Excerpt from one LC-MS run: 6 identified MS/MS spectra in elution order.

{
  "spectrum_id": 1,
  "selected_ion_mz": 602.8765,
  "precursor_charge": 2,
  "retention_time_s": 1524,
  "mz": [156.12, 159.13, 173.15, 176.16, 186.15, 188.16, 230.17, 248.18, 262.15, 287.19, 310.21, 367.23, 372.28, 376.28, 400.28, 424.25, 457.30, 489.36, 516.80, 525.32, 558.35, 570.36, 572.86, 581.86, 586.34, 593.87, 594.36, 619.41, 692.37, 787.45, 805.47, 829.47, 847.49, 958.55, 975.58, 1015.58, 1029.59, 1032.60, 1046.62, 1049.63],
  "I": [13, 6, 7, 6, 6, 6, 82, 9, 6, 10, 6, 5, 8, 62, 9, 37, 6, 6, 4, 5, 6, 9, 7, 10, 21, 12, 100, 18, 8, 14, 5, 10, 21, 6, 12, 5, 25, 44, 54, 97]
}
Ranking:
1. [TMT6plex]-GLGESRK[TMT6plex] 90%
Assignments:
y1: 376.28
y3: 619.41
y5: 805.47
b1: 287.19
b2: 400.28
b3: 457.30
b4: 586.34
b6: 829.47
a2: 372.28
a4: 558.35
prec-H2O(2+): 593.87
prec-NH3(2+): 594.36
cleaved tag: 230.17

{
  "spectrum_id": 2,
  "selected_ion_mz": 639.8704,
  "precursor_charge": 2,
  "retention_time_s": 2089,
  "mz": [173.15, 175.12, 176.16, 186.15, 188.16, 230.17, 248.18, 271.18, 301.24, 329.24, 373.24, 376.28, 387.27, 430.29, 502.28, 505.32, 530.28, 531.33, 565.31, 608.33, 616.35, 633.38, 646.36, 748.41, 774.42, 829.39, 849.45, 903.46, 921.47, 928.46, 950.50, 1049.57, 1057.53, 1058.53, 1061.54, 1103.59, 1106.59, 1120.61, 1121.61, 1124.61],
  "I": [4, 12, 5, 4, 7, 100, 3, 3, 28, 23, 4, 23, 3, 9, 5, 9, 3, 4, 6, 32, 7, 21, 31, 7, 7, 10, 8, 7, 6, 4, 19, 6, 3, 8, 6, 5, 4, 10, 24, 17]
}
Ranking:
1. [TMT6plex]-VTTDQEK[TMT6plex] 99%
Assignments:
y1: 376.28
y2: 505.32
y3: 633.38
y4: 748.41
y5: 849.45
y6: 950.50
b1: 329.24
b2: 430.29
b3: 531.33
b4: 646.36
b5: 774.42
b6: 903.46
y3-NH3: 616.35
a1: 301.24
cleaved tag: 230.17

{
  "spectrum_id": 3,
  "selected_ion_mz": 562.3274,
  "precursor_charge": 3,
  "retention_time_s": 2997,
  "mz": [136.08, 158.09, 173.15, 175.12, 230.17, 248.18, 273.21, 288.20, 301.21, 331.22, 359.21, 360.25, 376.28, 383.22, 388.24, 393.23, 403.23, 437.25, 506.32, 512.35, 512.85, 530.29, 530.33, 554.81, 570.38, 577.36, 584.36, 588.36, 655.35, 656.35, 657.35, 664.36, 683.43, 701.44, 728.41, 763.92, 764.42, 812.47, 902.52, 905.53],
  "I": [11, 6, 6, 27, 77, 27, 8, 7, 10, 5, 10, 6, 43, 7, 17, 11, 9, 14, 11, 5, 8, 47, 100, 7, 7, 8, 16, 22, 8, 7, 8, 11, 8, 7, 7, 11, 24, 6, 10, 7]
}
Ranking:
1. [TMT6plex]-ASPVVEERPDK[TMT6plex] 99%
Assignments:
y1: 376.28
y3: 588.36
y5(2+): 437.25
b1: 301.21
b2: 388.24
b4: 584.36
b5: 683.43
b6: 812.47
b10(2+): 655.35
a1: 273.21
a2: 360.25
cleaved tag: 230.17

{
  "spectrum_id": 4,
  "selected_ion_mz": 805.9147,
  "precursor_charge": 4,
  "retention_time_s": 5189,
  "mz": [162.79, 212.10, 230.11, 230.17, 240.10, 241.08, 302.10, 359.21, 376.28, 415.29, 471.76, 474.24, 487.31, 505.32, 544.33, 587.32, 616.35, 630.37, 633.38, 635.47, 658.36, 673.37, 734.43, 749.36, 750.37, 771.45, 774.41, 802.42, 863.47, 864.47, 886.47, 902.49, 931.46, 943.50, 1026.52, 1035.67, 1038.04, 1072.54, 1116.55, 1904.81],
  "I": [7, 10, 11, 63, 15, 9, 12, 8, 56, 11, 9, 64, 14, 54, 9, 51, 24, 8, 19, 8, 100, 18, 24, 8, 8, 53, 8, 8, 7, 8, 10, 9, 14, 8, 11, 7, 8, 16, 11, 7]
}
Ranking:
1. [TMT6plex]-EDIAINGEVEGK[TMT6plex]EEEEQETQEK[TMT6plex] 90%
Assignments:
y1: 376.28
y2: 505.32
y3: 633.38
y4: 734.43
y5: 863.47
b1: 359.21
b2: 474.24
b3: 587.32
b4: 658.36
b5: 771.45
y2-H2O: 487.31
y3-NH3: 616.35
a4: 630.37
internal TQ-H2O: 212.10
internal TQ: 230.11
internal GK[TMT6plex]: 415.29
internal EGK[TMT6plex]: 544.33
internal EGK[TMT6plex]E: 673.37
cleaved tag: 230.17

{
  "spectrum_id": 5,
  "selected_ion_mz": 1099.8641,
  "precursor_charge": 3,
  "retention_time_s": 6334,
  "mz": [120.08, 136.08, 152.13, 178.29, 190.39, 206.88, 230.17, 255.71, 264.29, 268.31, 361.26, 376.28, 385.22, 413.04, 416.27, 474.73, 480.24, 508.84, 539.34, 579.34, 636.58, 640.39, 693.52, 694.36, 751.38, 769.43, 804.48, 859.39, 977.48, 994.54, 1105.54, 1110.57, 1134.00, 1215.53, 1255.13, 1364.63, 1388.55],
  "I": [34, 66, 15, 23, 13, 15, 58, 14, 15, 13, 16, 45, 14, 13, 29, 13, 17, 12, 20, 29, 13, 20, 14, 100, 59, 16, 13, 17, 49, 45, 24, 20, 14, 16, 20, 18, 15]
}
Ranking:
1. [TMT6plex]-SVYDGPEQEEYSTFVIDDPQETYK[TMT6plex] 90%
Assignments:
y1: 376.28
y2: 539.34
y3: 640.39
y4: 769.43
y4(2+): 385.22
y6: 994.54
b2: 416.27
b3: 579.34
b4: 694.36
b5: 751.38
b7: 977.48
b8: 1105.54
F immonium: 120.08
Y immonium: 136.08
cleaved tag: 230.17

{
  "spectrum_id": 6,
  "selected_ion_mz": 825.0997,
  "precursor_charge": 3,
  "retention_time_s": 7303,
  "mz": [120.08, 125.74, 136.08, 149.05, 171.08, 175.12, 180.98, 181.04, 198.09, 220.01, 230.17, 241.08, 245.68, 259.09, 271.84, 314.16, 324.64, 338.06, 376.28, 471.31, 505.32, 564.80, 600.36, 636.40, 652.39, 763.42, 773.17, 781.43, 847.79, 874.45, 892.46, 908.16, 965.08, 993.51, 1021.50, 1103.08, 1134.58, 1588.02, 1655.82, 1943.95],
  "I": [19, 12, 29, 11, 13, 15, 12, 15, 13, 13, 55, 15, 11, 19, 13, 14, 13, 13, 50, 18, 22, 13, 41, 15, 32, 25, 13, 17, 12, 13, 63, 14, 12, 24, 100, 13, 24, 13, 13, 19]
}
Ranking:
1. [TMT6plex]-LQEYEEIIQSTEEFEK[TMT6plex] 99%
Assignments:
y1: 376.28
y2: 505.32
y3: 652.39
y4: 781.43
b2: 471.31
b3: 600.36
b4: 763.42
b5: 892.46
b6: 1021.50
b7: 1134.58
y6-H2O: 993.51
b5-H2O: 874.45
internal EE-H2O: 241.08
internal EE: 259.09
F immonium: 120.08
Y immonium: 136.08
cleaved tag: 230.17

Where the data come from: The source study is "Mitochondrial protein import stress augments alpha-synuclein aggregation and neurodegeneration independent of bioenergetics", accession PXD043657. The material is from Mus musculus. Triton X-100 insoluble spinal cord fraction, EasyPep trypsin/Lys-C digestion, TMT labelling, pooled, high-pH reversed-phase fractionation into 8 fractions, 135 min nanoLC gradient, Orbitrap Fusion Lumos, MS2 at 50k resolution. Sample conditions: material: spinal cord, Triton X-100 insoluble fraction; extract: 0.5% Triton X-100 insoluble fraction. The digesting enzyme was trypsin. Spectrometer: Orbitrap Fusion Lumos.